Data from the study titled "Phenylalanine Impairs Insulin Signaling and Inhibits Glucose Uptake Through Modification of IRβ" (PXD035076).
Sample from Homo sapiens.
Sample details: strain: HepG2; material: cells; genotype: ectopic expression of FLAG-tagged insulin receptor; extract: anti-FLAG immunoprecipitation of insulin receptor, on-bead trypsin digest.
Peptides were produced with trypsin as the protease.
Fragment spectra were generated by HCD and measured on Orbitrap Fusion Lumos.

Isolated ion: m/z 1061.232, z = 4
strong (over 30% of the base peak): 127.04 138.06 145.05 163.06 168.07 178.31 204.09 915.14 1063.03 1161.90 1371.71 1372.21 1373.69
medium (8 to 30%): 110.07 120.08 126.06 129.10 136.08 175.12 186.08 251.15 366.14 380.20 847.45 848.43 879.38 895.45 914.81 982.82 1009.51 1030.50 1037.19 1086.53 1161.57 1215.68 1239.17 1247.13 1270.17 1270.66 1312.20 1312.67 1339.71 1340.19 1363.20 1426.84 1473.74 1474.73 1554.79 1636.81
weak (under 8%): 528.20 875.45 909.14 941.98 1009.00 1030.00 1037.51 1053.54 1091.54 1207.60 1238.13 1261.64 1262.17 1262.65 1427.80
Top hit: unassigned